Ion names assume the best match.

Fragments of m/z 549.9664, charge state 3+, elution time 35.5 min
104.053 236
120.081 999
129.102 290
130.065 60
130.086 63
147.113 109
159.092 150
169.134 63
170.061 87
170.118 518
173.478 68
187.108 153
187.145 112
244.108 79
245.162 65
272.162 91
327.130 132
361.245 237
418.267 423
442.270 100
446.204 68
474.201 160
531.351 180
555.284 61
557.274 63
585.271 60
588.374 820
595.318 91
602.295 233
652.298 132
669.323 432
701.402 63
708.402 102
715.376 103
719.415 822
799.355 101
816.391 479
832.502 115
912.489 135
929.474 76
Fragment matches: y1 147.113; y2 361.245; y3 418.267; y4 531.351; y5 588.374; y6 719.415; y7 832.502; b5 555.284; b6 669.323; b7 816.391; b8 929.474; y1-H2O 129.102; y1-NH3 130.086; b6-NH3 652.298; a2 187.108; GK(hib) internal 272.162; PDN internal 327.130; GLGK(hib) internal 442.270; PDNF internal 474.201; imm. M 104.053; imm. F 120.081
Best match: DVKPDNFLMGLGK(hib)K - 90%
Monoisotopic mass: 1646.8702 Da; Intensity explained: 73%

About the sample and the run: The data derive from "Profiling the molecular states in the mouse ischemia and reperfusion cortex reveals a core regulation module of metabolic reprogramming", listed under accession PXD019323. Sample species: Mus musculus. Digestion: trypsin. Mass spectrometer Q Exactive Plus, fragmentation HCD.